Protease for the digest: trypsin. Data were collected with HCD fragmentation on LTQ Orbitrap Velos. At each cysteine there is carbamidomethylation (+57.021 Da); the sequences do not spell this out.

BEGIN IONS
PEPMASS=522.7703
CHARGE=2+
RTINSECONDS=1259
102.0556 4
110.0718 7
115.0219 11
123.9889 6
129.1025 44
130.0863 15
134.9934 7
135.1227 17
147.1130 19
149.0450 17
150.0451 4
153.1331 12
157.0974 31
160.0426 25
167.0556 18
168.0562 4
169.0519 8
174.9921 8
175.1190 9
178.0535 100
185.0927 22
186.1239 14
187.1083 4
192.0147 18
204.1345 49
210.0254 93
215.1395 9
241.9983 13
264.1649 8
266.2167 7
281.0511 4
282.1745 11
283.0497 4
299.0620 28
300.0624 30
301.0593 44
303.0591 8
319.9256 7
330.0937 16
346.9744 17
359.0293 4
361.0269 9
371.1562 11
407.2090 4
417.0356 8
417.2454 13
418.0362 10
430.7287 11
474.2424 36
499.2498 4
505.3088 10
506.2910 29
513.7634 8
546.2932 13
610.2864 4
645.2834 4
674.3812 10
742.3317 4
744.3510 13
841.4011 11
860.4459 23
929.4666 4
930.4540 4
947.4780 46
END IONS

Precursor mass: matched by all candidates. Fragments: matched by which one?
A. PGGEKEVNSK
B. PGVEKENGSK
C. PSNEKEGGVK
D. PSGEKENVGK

Candidate D. b and y ions matched to peaks: 3 for A, 3 for B, 7 for C and 14 for D.

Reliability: 99%
Explained peaks: y1 (147.1130) | y2 (204.1345) | y4 (417.2454) | y5 (546.2932) | y6 (674.3812) | y8 (860.4459) | y8++ (430.7287) | y9 (947.4780) | y9++ (474.2424) | b2 (185.0927) | b4 (371.1562) | b5 (499.2498) | b7 (742.3317) | b8 (841.4011) | y1-H2O (129.1025) | y1-NH3 (130.0863) | y2-H2O (186.1239) | y2-NH3 (187.1083) | y9-H2O (929.4666) | y9-NH3 (930.4540) | b6-H2O (610.2864) | a2 (157.0974) | p-H2O++ (513.7634) | imm. E (102.0556)